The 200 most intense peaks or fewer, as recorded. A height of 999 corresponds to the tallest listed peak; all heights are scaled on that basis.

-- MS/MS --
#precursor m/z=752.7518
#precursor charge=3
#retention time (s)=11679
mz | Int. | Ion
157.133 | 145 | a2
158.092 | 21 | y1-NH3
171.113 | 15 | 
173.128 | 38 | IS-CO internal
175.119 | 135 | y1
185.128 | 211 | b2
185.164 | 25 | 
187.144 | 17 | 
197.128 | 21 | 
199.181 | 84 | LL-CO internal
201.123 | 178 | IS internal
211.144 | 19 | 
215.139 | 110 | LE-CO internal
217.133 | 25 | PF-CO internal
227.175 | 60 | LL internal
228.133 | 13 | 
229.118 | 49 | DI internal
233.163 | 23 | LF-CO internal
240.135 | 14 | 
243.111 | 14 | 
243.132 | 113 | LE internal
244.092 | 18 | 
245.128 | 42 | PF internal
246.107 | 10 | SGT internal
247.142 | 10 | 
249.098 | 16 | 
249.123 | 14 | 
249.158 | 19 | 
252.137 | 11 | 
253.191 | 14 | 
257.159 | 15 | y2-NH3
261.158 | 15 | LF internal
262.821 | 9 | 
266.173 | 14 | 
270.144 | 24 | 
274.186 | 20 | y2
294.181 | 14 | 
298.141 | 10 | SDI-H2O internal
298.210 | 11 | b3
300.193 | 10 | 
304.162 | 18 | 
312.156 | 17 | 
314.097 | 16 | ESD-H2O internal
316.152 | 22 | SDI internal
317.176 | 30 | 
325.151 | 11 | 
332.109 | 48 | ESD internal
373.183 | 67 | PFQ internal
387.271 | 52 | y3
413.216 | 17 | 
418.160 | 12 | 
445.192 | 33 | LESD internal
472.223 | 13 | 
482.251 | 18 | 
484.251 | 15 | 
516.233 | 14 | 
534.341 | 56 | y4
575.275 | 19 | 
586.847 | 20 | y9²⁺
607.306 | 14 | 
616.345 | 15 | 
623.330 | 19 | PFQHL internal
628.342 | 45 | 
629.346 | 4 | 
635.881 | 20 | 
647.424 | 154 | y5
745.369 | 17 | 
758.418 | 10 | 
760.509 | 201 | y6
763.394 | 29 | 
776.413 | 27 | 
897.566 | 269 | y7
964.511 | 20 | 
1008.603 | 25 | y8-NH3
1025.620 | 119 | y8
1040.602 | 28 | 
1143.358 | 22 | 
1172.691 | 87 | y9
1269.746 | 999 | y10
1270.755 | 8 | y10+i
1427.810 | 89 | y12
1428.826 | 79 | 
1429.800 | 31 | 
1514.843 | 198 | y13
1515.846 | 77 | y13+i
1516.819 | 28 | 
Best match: LALESDISGTPFQHLLFLVR, probability 0.99
PTMs: none
Explained intensity: 81%
Bonds covered: 14 of 19
Source protein: Putative atlastin (G4VPP5)
Position in protein: 176-195
Neutral mass: 2255.234 Da
Order not shown by the fragments: L1-A2, E4-I7, G9-T10

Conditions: Species: Schistosoma mansoni. Recorded for this sample: material: male head; time: adult, 45 days after mouse infection; sex: male. The protease here was trypsin.